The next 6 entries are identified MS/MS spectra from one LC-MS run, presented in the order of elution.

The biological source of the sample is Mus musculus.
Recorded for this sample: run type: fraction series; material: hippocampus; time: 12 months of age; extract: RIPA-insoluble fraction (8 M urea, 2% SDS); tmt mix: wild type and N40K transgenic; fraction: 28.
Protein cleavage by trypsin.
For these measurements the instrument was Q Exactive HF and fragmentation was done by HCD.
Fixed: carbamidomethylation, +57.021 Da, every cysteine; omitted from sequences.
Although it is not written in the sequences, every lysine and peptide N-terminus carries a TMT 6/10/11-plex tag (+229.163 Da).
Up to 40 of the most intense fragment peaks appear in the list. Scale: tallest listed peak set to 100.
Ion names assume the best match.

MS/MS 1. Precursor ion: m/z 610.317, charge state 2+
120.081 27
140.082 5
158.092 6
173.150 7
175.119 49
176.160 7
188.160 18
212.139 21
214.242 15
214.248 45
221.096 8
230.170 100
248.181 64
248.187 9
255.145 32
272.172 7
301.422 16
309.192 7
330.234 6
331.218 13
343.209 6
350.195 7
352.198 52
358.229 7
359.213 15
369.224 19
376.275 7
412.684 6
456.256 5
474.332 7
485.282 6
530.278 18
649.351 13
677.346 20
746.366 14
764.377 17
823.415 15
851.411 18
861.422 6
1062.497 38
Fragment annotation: 120.081 -> Imm-F | 158.092 -> y1-NH3 | 175.119 -> y1 | 230.170 -> cleaved tag | 255.145 -> y2-NH3 | 272.172 -> y2 | 331.218 -> a1 | 352.198 -> y3-NH3 | 359.213 -> b1 | 369.224 -> y3 | 456.256 -> y4 | 530.278 -> b3 | 649.351 -> a4 | 677.346 -> b4 | 746.366 -> b5-H2O | 764.377 -> b5 | 823.415 -> a6 | 851.411 -> b6 | 861.422 -> y8
Peptide call: ENGFSSPPR
Certainty: 0.99
Calculated mass: 1218.6196 Da | Explained intensity: 59% | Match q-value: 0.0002 | Neutral mass: 1218.619 Da

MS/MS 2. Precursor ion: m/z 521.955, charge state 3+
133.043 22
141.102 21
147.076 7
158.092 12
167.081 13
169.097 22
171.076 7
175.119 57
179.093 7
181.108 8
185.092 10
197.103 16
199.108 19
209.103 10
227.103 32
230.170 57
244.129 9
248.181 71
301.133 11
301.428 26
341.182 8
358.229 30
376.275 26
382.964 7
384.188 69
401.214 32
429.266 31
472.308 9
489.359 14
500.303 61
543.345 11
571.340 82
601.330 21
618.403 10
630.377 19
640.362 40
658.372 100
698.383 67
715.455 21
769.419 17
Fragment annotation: 141.102 -> internal-AP-CO | 158.092 -> y1-NH3 | 167.081 -> internal-PS-H2O | 169.097 -> internal-AP | 175.119 -> y1 | 181.108 -> internal-HA-CO | 185.092 -> internal-PS | 199.108 -> internal-PE-CO | 209.103 -> internal-HA | 227.103 -> internal-PE | 230.170 -> cleaved tag | 341.182 -> y6-NH3 2+ | 358.229 -> b1 | 384.188 -> y3-NH3 | 401.214 -> y3 | 429.266 -> b2 | 472.308 -> a3 | 500.303 -> b3 | 543.345 -> a4 | 571.340 -> b4 | 601.330 -> y5 | 630.377 -> a5 | 640.362 -> b5-H2O | 658.372 -> b5 | 698.383 -> y6 | 769.419 -> y7
Peptide call: QAAASHAPSLPER
Certainty: 0.99
Calculated mass: 1562.8368 Da | Explained intensity: 77% | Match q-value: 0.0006 | Neutral mass: 1562.843 Da

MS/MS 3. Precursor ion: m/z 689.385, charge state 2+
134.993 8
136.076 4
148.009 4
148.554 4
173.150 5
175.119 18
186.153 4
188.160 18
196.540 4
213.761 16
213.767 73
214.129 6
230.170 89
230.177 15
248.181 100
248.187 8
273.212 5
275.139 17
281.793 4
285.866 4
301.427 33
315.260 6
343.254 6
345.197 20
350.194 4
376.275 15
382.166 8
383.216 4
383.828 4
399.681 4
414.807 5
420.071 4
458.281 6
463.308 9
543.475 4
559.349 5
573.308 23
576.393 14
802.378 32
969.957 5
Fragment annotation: 230.170 -> cleaved tag | 345.197 -> b1 | 376.275 -> y1 | 458.281 -> b2 | 463.308 -> y2 | 573.308 -> b3 | 576.393 -> y3 | 802.378 -> b5
Peptide call: DLDNDLSK
Certainty: 0.99
Calculated mass: 1376.7553 Da | Explained intensity: 34% | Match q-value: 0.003 | Neutral mass: 1376.755 Da

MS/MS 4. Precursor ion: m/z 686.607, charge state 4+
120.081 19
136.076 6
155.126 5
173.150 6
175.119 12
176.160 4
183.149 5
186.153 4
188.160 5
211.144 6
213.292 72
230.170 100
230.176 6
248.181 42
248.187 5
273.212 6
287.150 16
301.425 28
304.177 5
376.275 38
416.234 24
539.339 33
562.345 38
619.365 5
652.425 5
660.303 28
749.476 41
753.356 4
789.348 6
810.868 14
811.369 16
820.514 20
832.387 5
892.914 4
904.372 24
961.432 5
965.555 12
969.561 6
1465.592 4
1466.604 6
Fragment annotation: 120.081 -> Imm-F | 136.076 -> Imm-Y | 183.149 -> internal-PL-CO | 211.144 -> internal-PL | 230.170 -> cleaved tag | 273.212 -> a1 | 304.177 -> internal-FR | 376.275 -> y1 | 416.234 -> b2 | 539.339 -> y2 | 562.345 -> y7 2+ | 652.425 -> y3 | 660.303 -> b4 | 749.476 -> y4 | 753.356 -> b9 2+ | 789.348 -> b5 | 810.868 -> b10 2+ | 811.369 -> b10 2+ iso1 | 820.514 -> y5 | 904.372 -> b6
Peptide call: ADEDEDKEDDFRAPLYK
Certainty: 0.99
Calculated mass: 2742.3957 Da | Explained intensity: 63% | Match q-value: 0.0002 | Neutral mass: 2742.399 Da

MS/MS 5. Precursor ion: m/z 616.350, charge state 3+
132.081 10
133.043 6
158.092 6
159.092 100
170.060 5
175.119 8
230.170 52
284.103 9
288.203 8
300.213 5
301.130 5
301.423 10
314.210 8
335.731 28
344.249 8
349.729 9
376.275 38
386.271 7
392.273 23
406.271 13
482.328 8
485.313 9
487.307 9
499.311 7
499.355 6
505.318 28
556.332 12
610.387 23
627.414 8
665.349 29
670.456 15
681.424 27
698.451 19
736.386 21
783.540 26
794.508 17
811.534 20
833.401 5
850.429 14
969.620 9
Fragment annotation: 133.043 -> Imm-C(cam) | 159.092 -> Imm-W | 230.170 -> cleaved tag | 301.130 -> internal-WN | 314.210 -> b3 2+ | 349.729 -> b4 2+ | 376.275 -> y1 | 386.271 -> b1 | 406.271 -> b5 2+ | 482.328 -> b2-NH3 | 487.307 -> y2-H2O | 499.311 -> b6 2+ | 499.355 -> b2 | 505.318 -> y2 | 556.332 -> b7 2+ | 610.387 -> b3-NH3 | 627.414 -> b3 | 665.349 -> y3 | 670.456 -> a4 | 681.424 -> b4-NH3 | 698.451 -> b4 | 736.386 -> y4 | 783.540 -> a5 | 794.508 -> b5-NH3 | 811.534 -> b5 | 833.401 -> y5-NH3 | 850.429 -> y5
Peptide call: RLQALWNACEK
Certainty: 0.99
Calculated mass: 1846.0289 Da | Explained intensity: 79% | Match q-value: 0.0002 | Neutral mass: 1846.028 Da

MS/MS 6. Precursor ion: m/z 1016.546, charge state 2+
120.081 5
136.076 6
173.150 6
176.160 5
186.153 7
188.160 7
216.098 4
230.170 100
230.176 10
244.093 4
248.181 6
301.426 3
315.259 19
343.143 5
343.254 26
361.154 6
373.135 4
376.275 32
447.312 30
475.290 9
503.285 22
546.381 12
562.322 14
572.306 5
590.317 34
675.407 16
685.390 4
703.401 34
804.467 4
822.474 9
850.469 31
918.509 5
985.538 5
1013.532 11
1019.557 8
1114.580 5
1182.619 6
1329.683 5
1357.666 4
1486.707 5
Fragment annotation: 120.081 -> Imm-F | 136.076 -> Imm-Y | 216.098 -> internal-TN | 230.170 -> cleaved tag | 244.093 -> internal-NE | 315.259 -> a1 | 343.143 -> internal-CSL-H2O | 343.254 -> b1 | 361.154 -> internal-CSL | 373.135 -> internal-NEE | 376.275 -> y1 | 447.312 -> y2 | 475.290 -> a2 | 503.285 -> b2 | 546.381 -> y3 | 562.322 -> a3 | 572.306 -> b3-H2O | 590.317 -> b3 | 675.407 -> a4 | 685.390 -> b4-H2O | 703.401 -> b4 | 804.467 -> y5 | 822.474 -> a5 | 850.469 -> b5 | 918.509 -> y6 | 985.538 -> a6 | 1013.532 -> b6 | 1019.557 -> y7 | 1114.580 -> b7 | 1182.619 -> y8 | 1329.683 -> y9 | 1357.666 -> b9 | 1486.707 -> b10
Peptide call: LCSLFYTNEEVAK
Certainty: 0.99
Calculated mass: 2031.0753 Da | Explained intensity: 92% | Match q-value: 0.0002 | Neutral mass: 2031.077 Da